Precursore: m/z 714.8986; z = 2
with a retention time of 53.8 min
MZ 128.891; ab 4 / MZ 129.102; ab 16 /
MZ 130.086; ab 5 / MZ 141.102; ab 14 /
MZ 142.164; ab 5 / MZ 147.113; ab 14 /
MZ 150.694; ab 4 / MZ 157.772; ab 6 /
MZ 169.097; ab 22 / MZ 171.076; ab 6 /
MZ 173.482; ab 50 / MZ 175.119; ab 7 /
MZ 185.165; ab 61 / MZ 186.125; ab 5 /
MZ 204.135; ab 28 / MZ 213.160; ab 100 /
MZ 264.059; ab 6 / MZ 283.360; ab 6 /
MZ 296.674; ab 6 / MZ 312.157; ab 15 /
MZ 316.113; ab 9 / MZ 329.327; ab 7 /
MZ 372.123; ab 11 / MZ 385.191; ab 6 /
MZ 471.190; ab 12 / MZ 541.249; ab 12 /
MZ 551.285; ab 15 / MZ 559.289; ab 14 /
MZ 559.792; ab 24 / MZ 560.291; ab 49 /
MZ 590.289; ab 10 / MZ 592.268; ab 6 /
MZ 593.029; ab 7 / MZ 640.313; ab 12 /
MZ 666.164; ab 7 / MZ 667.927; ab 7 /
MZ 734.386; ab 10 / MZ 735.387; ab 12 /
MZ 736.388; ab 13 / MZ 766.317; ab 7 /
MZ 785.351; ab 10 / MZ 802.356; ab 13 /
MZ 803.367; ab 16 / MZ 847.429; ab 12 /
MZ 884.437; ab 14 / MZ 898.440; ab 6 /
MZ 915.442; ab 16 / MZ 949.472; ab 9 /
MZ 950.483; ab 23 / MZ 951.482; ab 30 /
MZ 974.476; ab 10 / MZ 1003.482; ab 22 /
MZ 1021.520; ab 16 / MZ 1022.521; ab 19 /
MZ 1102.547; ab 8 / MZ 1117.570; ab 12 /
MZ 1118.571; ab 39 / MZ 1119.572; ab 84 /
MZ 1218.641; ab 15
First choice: LVVPASQC[Carbamidomethyl]GSLIGK
Probability correct: 90%
Modified residues: carbamidomethylation on C8
Calculated monoisotopic mass: 1427.7806 Da
Mass error: +1.4 ppm
Intensity explained: 29%
Bonds covered: 6 of 13
Measured neutral mass: 1427.783 Da
Peak identities: 129.102 y1-H2O; 130.086 y1-NH3; 147.113 y1; 185.165 a2; 186.125 y2-H2O; 204.135 y2; 213.160 b2; 559.289 y11 2+; 734.386 y7; 949.472 y9; 1003.482 y10-NH3; 1117.570 y11

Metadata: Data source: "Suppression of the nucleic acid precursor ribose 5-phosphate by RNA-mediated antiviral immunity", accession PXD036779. The specimen is from Homo sapiens. Sample details: strain: HEK293 (PKR suppressed); material: cells; time: 48 h after transfection; extract: GFP-Trap pull-down, tryptic digest. The protein sample was treated with trypsin for digestion. Spectra from Orbitrap Fusion.